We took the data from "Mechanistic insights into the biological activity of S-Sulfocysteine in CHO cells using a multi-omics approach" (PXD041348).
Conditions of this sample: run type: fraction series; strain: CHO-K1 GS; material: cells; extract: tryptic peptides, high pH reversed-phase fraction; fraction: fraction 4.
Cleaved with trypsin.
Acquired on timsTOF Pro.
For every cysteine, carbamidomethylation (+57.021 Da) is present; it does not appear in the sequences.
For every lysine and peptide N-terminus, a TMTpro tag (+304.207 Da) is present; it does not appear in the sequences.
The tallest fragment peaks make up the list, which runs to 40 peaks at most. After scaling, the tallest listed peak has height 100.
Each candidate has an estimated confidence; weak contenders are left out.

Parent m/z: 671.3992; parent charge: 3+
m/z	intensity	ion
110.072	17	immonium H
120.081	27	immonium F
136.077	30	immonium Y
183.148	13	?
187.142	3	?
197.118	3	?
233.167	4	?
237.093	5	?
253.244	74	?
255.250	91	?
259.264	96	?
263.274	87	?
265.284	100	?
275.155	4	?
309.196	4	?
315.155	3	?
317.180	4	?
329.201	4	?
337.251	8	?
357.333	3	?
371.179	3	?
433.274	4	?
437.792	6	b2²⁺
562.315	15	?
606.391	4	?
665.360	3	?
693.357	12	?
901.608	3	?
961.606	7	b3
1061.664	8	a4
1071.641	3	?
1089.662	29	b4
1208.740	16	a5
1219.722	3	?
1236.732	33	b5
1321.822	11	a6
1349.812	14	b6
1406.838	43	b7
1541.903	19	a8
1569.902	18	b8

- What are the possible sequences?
  KHSQFIGYPITL (confident, 99%)